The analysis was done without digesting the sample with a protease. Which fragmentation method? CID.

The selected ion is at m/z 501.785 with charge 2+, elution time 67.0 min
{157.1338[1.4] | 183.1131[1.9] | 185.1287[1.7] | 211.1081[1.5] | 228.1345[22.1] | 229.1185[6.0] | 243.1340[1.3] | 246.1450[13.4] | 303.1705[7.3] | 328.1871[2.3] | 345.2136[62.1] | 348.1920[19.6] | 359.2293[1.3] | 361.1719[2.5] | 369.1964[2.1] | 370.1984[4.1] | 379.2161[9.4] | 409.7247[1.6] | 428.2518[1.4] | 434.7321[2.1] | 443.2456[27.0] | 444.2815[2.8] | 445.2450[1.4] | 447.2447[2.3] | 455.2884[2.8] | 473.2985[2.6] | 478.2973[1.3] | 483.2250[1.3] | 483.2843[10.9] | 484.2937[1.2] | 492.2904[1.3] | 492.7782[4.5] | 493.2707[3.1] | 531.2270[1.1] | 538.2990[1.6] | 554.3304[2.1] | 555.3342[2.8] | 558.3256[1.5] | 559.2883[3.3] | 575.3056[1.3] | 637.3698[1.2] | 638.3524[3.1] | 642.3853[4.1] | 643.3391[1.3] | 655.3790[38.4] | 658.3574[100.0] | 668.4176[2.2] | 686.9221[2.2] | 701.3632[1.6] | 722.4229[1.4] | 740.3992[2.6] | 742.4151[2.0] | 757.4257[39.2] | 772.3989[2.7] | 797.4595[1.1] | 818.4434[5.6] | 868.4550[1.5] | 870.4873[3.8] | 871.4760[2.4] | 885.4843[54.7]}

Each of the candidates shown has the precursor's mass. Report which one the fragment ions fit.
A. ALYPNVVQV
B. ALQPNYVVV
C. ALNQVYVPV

Choice A (ALYPNVVQV). In terms of matched b and y ions, the counts are 13 for A, 3 for B and 3 for C.

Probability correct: 0.99
Annotated peaks: 157.1338 = a2, 185.1287 = b2, 228.1345 = y2-H2O, 229.1185 = y2-NH3, 246.1450 = y2, 328.1871 = y3-NH3, 345.2136 = y3, 348.1920 = b3, 444.2815 = y4, 445.2450 = b4, 492.7782 = prec-H2O 2+, 493.2707 = prec-NH3 2+, 538.2990 = int(PNVVQ), 558.3256 = y5, 559.2883 = b5, 638.3524 = y6-NH3, 655.3790 = y6, 658.3574 = b6, 740.3992 = b7-NH3, 757.4257 = b7, 818.4434 = y7, 868.4550 = b8-NH3, 885.4843 = b8